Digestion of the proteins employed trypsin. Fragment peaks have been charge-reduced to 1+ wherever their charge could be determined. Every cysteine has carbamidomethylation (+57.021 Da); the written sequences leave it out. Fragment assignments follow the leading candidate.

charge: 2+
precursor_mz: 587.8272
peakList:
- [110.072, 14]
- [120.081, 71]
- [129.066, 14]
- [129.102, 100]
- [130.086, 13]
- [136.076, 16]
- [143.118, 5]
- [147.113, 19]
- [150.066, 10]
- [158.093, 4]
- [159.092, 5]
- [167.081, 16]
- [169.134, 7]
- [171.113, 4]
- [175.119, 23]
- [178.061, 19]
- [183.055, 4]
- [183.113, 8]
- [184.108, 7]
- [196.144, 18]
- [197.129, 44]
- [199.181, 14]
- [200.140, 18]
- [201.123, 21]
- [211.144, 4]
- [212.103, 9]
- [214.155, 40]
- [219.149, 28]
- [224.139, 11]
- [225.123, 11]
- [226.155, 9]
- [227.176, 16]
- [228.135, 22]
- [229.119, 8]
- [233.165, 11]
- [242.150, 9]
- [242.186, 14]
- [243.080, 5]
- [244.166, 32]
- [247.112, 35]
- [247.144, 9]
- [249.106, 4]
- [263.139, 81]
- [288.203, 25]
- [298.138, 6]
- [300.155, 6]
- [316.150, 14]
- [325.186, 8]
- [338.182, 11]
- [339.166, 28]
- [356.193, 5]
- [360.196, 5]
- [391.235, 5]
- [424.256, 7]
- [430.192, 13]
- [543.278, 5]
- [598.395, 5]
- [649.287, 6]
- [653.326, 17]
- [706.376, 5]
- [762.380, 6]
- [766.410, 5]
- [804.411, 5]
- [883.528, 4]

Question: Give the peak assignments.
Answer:
m/z 263.139: y2+
m/z 391.235: y3+
m/z 706.376: y6+
m/z 242.150: b2+
m/z 356.193: b3+
m/z 224.139: b2-H2O+
m/z 225.123: b2-NH3+
m/z 338.182: b3-H2O+
m/z 339.166: b3-NH3+
m/z 653.326: b6-H2O+
m/z 766.410: b7-H2O+
m/z 214.155: a2+
m/z 298.138: int. ISD-H2O
m/z 316.150: int. ISD
m/z 430.192: int. NISD
m/z 120.081: immonium F

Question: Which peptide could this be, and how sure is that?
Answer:
1. QINISDLKPF (almost certain, 99%)

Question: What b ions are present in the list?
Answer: b2 and b3.

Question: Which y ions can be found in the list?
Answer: y2, y3 and y6.

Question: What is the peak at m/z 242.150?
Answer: The ion b2+ accounts for m/z 242.150: the first 2 residues (QI), charge 1+.